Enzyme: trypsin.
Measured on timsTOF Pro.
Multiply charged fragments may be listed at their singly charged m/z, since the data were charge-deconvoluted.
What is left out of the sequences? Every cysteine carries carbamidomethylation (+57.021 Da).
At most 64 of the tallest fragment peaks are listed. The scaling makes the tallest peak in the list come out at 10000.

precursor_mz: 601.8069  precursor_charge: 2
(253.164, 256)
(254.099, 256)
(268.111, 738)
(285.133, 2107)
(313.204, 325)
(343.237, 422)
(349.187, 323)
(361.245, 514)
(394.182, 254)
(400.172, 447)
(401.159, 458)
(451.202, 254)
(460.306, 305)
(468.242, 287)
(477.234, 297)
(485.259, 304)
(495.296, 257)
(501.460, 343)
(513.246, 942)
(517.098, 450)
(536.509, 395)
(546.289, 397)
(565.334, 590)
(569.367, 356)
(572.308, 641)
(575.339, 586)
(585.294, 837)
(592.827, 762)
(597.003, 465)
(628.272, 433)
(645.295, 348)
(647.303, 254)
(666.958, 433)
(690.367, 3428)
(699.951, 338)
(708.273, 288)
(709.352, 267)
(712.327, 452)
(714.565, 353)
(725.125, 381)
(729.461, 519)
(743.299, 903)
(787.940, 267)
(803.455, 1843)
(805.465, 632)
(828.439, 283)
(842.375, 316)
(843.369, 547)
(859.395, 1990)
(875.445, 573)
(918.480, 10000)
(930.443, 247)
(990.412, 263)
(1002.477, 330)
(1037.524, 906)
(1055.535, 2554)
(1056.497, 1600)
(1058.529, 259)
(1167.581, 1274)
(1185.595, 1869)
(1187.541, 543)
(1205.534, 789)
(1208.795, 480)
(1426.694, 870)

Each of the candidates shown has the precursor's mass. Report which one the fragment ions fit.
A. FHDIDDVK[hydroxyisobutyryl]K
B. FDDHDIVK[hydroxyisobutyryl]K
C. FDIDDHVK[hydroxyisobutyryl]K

FHDIDDVK[hydroxyisobutyryl]K, candidate A. b and y ions matched: 12 for A, 6 for B and 6 for C.

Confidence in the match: 90%
Fragment matches: 361.245 [y2], 575.339 [y4], 690.367 [y5], 803.455 [y6], 918.480 [y7], 1055.535 [y8], 285.133 [b2], 513.246 [b4], 628.272 [b5], 743.299 [b6], 842.375 [b7], 1056.497 [b8], 343.237 [y2-H2O], 1037.524 [y8-H2O]